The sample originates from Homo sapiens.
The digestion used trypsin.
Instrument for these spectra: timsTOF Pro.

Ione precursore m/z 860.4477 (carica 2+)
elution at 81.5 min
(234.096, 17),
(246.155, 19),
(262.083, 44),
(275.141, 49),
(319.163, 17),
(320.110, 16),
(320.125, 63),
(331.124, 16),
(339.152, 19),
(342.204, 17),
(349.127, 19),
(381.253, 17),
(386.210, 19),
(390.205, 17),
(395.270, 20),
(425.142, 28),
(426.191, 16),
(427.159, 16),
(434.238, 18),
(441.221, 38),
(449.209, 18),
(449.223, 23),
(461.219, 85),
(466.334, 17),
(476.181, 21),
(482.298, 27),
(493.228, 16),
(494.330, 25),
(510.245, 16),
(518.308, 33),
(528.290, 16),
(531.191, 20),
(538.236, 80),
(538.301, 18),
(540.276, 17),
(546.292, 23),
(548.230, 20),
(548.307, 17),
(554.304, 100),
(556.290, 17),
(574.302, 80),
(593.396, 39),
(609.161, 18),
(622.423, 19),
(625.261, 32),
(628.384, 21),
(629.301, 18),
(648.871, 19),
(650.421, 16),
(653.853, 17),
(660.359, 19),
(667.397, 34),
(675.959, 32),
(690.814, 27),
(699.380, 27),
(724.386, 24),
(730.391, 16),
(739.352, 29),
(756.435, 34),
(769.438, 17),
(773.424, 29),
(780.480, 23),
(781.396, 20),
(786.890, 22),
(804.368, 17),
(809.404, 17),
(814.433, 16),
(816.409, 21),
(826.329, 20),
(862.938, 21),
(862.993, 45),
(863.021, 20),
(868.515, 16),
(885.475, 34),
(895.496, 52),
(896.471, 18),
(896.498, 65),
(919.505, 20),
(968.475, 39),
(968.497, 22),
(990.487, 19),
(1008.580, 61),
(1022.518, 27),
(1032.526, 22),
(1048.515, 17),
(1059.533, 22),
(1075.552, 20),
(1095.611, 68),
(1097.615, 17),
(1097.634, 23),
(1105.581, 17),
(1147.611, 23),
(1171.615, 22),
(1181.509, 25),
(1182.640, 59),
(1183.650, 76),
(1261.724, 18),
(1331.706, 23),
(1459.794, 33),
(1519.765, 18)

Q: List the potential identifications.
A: SC(pam)YLSSLDLLLEHR (secure)

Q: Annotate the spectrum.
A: y3 = 441.221; y4 = 554.304; y5 = 667.397; y6 = 780.480; y7 = 895.496; y8 = 1008.580; y9 = 1095.611; y9²⁺ = 548.307; y10 = 1182.640; b2 = 262.083; b3 = 425.142; b4 = 538.236; b5 = 625.261; y10 M+1 = 1183.650